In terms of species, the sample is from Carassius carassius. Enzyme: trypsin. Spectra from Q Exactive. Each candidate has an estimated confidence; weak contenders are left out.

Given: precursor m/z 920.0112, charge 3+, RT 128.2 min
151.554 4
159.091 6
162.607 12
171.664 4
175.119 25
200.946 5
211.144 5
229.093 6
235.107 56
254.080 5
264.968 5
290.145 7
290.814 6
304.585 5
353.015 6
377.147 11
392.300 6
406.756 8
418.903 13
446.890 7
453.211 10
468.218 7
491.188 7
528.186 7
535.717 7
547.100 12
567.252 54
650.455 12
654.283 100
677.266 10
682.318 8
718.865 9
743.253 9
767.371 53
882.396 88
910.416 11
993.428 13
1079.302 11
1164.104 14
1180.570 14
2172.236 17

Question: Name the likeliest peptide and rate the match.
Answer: DFNNWKDWEDDS[Phospho]DEDLSNYDR, 0.99

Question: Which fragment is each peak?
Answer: 159.091: W immonium; 175.119: y1; 229.093: int(NN); 235.107: a2; 290.145: y2; 377.147: b3; 453.211: y3; 491.188: b4; 567.252: y4; 654.283: y5; 677.266: b5; 767.371: y6; 882.396: y7; 993.428: y8-18

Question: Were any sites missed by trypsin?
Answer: 1 in total, after K6.

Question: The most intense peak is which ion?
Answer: m/z 654.283: y5, the last 5 residues (SNYDR), charge 1+.